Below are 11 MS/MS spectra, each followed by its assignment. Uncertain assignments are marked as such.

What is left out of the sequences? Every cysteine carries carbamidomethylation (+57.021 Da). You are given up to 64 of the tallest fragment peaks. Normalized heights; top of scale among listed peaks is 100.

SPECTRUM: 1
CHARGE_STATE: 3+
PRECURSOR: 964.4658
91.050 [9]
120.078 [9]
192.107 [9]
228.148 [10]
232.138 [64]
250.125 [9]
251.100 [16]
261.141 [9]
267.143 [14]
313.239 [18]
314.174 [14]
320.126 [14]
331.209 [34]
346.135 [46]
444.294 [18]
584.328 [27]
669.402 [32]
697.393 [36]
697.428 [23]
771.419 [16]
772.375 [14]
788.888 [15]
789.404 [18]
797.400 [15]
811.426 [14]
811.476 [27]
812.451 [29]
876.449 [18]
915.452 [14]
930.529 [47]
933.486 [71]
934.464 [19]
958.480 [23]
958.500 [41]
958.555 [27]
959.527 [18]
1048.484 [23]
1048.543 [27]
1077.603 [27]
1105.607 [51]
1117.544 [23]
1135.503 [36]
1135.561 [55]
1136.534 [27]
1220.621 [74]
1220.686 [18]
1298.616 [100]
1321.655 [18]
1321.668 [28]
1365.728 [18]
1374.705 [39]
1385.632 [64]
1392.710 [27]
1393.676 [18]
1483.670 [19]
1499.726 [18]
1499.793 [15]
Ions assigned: [(232.138, "y2 +GR"), (331.209, "y3 +V"), (444.294, "y4 +I"), (789.404, "y7 +SEE"), (876.449, "y8 +S"), (1048.484, "y10 +DG"), (1135.503, "y11 +S"), (1385.632, "y13 +SY"), (228.148, "b2 +RA"), (697.393, "b7"), (811.426, "b8 +N"), (958.500, "b9 +F"), (1220.621, "b11 +FD"), (1321.655, "b12 +T"), (1392.710, "b13 +A"), (797.400, "b15(2+) +NS"), (772.375, "y7-NH3"), (915.452, "y9-H2O"), (1374.705, "b13-H2O"), (788.888, "b15-NH3(2+)"), (313.239, "a3"), (669.402, "a7"), (120.078, "imm(F)")]
Shortlist:
- RALEGGINFFDTANSYSDGSSEEIVGR (99%)

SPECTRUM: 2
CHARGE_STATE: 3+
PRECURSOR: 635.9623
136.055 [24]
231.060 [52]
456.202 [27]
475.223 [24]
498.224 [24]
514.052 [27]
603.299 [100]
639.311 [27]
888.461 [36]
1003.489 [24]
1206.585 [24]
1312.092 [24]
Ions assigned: [(603.299, "y4"), (888.461, "y6 +WV"), (1003.489, "y7 +D"), (231.060, "b2 +DD")]
Shortlist:
- DDAGQTLTTDWVQWNR (90%)

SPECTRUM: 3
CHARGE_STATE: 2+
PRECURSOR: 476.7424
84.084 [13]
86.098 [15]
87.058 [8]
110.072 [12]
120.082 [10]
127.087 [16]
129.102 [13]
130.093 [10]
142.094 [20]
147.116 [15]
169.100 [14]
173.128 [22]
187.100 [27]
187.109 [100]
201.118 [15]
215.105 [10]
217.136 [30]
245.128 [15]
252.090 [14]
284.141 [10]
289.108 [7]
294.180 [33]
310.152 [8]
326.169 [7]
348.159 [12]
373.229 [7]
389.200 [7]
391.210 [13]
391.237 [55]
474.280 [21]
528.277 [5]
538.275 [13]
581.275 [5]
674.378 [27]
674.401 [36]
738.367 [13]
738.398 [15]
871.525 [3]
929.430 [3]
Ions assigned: [(147.116, "y1 +K"), (294.180, "y2 +F"), (391.237, "y3 +P"), (538.275, "y4 +M[Oxidation]"), (738.398, "y6 +SI"), (215.105, "b2 +DV"), (373.229, "y3-H2O"), (474.280, "y4-CH4SO"), (187.109, "a2"), (86.098, "imm(L/I)"), (120.082, "imm(F)")]
Shortlist:
- DVSIM[Oxidation]PFK (99%)

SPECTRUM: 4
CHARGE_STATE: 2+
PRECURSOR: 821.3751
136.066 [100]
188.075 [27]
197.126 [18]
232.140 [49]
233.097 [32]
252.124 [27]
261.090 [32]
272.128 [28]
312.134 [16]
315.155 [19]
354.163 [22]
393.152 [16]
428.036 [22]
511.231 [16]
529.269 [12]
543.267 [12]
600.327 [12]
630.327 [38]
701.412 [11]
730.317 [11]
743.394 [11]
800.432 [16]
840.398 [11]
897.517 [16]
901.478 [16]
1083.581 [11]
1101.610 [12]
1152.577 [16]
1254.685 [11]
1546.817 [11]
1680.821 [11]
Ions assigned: [(232.140, "y2 +GR"), (630.327, "y6"), (800.432, "y8 +AV"), (901.478, "y9 +T"), (1101.610, "y11 +SL"), (261.090, "b2 +ME"), (1083.581, "y11-H2O"), (233.097, "a2"), (272.128, "VDG internal")]
Shortlist:
- MELS[Phospho]SLTAVSPVDGR (45%)
- MELSS[Phospho]LTAVSPVDGR (40%)

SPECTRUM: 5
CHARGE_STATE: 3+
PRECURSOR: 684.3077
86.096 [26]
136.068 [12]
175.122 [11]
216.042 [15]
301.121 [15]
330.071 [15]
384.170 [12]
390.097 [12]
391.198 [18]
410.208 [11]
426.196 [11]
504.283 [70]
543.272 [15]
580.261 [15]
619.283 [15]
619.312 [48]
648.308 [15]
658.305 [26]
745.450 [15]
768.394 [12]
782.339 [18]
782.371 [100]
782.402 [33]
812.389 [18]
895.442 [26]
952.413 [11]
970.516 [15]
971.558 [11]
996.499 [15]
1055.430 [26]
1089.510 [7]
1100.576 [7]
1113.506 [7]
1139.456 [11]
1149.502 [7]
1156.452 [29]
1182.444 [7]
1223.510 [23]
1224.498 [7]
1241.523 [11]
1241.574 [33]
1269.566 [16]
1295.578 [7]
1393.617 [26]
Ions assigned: [(175.122, "y1 +R"), (391.198, "y3 +SE"), (504.283, "y4 +L"), (619.312, "y5 +D"), (782.371, "y6 +Y"), (895.442, "y7 +L"), (996.499, "y8 +T"), (1393.617, "y11 +PGY[Phospho]"), (543.272, "b5"), (658.305, "b6 +D"), (812.389, "b8 +PG"), (1055.430, "b9 +Y[Phospho]"), (1156.452, "b10 +T"), (1269.566, "b11 +L"), (1139.456, "b10-NH3"), (86.096, "imm(L/I)"), (216.042, "imm(Y(ph))")]
Shortlist:
- LKDGEDPGY[Phospho]TLYDLSER (95%)

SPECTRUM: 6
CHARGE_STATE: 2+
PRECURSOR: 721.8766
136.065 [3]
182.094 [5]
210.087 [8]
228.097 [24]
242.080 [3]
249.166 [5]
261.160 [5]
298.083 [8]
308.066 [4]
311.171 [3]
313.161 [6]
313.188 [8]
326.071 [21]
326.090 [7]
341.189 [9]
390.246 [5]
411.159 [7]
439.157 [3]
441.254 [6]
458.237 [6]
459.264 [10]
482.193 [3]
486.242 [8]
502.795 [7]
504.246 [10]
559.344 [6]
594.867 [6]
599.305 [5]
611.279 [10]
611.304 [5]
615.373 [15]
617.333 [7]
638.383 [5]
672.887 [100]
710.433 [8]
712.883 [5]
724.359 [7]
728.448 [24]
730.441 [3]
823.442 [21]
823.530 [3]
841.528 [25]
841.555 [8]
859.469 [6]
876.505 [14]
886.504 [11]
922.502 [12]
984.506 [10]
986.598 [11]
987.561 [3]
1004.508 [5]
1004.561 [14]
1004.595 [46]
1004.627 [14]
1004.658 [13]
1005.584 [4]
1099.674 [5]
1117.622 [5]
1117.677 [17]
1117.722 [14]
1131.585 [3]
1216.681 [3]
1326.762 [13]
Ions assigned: [(261.160, "y2 +NK"), (459.264, "y4 +PT"), (615.373, "y5 +R"), (728.448, "y6 +L"), (841.528, "y7 +L"), (1004.595, "y8 +Y"), (502.795, "y8(2+)"), (1117.677, "y9 +I"), (559.344, "y9(2+)"), (594.867, "y10(2+) +A"), (638.383, "y11(2+) +S"), (326.071, "b3 +S[Phospho]SA"), (439.157, "b4 +I"), (984.506, "b8"), (441.254, "y4-H2O"), (710.433, "y6-H2O"), (823.530, "y7-H2O"), (986.598, "y8-H2O"), (987.561, "y8-NH3"), (1099.674, "y9-H2O"), (228.097, "b3-H3PO4"), (308.066, "b3-H2O"), (341.189, "b4-H3PO4"), (504.246, "b5-H3PO4"), (617.333, "b6-H3PO4"), (886.504, "b8-H3PO4"), (298.083, "a3"), (672.887, "parent-H3PO4(2+)"), (712.883, "parent-H2O(2+)")]
Shortlist:
- S[Phospho]SAIYLLRPTNK (80%)
- SS[Phospho]AIYLLRPTNK (15%)

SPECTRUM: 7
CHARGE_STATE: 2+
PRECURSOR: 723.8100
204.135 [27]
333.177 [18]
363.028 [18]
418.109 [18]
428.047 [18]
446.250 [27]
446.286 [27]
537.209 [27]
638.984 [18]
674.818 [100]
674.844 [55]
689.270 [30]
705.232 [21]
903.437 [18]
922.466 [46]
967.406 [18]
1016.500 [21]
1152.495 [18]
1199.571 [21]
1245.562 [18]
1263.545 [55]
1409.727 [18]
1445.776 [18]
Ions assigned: [(204.135, "y2 +GK"), (333.177, "y3 +E"), (922.466, "y8"), (1152.495, "y10 +DD"), (674.818, "parent-H3PO4(2+)")]
Shortlist:
- LT[Phospho]DDDM[Oxidation]TIIEGK (85%)

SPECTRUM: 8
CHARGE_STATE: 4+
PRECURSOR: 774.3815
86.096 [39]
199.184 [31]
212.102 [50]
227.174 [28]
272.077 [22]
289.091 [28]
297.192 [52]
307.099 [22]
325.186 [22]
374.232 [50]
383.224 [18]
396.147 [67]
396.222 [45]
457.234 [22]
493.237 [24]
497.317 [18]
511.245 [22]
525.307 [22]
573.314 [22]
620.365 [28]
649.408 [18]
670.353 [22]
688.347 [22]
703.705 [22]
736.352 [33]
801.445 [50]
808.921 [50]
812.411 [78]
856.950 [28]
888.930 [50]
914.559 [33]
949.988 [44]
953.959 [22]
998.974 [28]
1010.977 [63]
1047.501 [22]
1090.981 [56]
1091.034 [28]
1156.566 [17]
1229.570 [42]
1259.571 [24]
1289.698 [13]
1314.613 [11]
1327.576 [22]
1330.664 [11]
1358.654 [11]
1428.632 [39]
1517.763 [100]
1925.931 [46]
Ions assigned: [(1517.763, "y12"), (808.921, "y13(2+) +V"), (888.930, "y14(2+) +C"), (1010.977, "y16(2+) +DE"), (1090.981, "y17(2+) +C"), (227.174, "b2 +LI"), (801.445, "b8"), (620.365, "b7-H2O"), (86.096, "imm(L/I)")]
Shortlist:
- LIAGPSVYICDECVDLCNDIIREEIK (90%)

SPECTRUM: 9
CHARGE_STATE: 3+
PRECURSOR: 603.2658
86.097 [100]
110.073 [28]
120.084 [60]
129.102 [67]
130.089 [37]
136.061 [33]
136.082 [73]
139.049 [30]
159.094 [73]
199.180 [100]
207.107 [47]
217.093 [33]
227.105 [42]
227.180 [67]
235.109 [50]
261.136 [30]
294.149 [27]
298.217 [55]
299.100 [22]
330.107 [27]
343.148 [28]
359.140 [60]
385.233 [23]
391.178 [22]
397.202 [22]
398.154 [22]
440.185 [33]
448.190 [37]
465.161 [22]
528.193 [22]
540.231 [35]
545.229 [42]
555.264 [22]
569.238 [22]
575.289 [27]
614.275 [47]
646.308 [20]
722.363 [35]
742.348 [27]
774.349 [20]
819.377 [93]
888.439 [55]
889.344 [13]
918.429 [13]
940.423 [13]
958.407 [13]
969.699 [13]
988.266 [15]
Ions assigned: [(575.289, "y4"), (722.363, "y5 +F"), (889.344, "y6 +S[Phospho]"), (227.180, "b2 +LL"), (298.217, "b3 +A"), (129.102, "y1-H2O"), (888.439, "y7-H3PO4"), (199.180, "a2"), (86.097, "imm(L/I)"), (159.094, "imm(W)")]
Shortlist:
- LLAYNCSPS[Phospho]FNWQK (45%)
- LLAYNCS[Phospho]PSFNWQK (40%)

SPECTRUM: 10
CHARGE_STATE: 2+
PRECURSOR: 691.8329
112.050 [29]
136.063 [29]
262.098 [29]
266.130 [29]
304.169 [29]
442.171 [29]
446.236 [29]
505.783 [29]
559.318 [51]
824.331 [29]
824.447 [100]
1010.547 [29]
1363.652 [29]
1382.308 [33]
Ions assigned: [(446.236, "y4"), (559.318, "y5 +I"), (824.447, "y7 +HQ"), (1010.547, "y9 +SV")]
Shortlist:
- DEQSVHQIAAER (90%)

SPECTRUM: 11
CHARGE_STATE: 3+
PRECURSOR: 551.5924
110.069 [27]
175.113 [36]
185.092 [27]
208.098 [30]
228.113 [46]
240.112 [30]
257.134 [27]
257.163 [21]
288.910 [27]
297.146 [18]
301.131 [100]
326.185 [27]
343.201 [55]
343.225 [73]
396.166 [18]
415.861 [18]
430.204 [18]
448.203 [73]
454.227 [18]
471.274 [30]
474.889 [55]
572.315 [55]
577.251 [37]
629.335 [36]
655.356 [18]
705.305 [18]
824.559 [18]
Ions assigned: [(471.274, "y4"), (572.315, "y5 +T"), (301.131, "b2 +YH"), (448.203, "b3 +F"), (577.251, "b4 +E"), (705.305, "b5 +Q"), (326.185, "y3-NH3"), (655.356, "y6-H2O"), (110.069, "imm(H)")]
Shortlist:
- YHFEQSSTTTQPAR (90%)

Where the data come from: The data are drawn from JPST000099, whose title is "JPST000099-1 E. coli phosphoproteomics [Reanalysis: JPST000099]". The specimen is from Escherichia coli. Protease used: trypsin. Mass spectrometer: TripleTOF 5600.